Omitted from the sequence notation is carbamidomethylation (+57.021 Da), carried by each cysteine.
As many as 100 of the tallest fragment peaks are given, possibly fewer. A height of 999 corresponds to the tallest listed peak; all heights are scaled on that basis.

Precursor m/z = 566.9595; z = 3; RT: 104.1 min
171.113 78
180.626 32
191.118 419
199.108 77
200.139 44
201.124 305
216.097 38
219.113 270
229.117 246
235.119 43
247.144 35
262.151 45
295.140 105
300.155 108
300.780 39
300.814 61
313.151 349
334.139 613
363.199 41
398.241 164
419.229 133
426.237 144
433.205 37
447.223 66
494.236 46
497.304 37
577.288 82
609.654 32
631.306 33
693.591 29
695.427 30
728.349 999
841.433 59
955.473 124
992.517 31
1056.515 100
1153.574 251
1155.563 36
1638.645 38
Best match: FADIVPTNIPHMTSR - 0.99
PTMs: none | Chemical formula: C75H119N21O22S | Monoisotopic mass: 1697.8559 Da | Precursor error: +0.4 ppm | Residues the ladder does not order: F1-A2, S14-R15
Ions assigned: {"int PT-CO": 171.113, "a(2)+": 191.118, "int PT": 199.108, "int DI-CO": 201.124, "int TN": 216.097, "b(2)+": 219.113, "int DI": 229.117, "int PH": 235.119, "y(2)+": 262.151, "int PTN-H2O": 295.140, "int ADI": 300.155, "int PTN": 313.151, "b(3)+": 334.139, "y(3)+": 363.199, "a(4)+": 419.229, "int PTNI": 426.237, "b(4)+": 447.223, "y(4)+": 494.236, "y(10)++": 577.288, "y(5)+": 631.306, "y(6)+": 728.349, "y(7)+": 841.433, "y(8)+": 955.473, "y(9)+": 1056.515, "y(10)+": 1153.574}

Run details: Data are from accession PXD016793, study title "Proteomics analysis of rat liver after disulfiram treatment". The specimen is from Rattus norvegicus. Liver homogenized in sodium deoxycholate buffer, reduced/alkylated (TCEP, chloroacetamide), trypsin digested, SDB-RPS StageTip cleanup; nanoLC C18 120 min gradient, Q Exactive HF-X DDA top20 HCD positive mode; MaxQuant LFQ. Sample conditions: strain: Sprague-Dawley; material: liver; treatment: none (standard diet alone); dose: 0 mg/kg body weight; medium: standard diet; time: 12 weeks. Enzymatic digestion was performed using trypsin. Fragmentation technique: HCD.